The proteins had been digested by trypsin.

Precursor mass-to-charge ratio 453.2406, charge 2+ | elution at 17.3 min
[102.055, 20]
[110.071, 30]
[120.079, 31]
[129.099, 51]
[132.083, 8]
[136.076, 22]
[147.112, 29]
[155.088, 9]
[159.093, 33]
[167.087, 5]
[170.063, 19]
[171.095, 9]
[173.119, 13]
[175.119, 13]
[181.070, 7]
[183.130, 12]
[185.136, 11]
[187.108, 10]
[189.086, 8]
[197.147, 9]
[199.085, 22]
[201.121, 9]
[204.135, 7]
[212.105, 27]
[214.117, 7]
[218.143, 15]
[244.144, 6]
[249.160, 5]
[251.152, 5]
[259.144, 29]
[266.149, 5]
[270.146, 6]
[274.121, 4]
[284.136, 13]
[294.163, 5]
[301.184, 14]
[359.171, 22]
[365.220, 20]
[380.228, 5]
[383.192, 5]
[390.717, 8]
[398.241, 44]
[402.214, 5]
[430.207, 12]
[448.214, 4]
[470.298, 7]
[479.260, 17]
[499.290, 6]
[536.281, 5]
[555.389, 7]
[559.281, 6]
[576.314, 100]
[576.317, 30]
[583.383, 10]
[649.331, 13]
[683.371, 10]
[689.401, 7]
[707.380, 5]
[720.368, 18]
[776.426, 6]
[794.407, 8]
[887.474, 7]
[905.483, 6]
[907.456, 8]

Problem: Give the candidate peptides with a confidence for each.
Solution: ESIPNFAK
Confidence: 99%
Alternatives: none close

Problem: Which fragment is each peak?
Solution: y1 147.11; y3 365.22; y4 479.26; y5 576.31; y6 689.40; y7 776.43; y2-NH3 201.12; y5-NH3 559.28; a1 102.06; a2 189.09; PNF internal 359.17; PNFA internal 430.21; F immonium 120.08

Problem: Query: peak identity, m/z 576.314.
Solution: m/z 576.314 is identified as y5, representing the last 5 residues (PNFAK), charge 1+.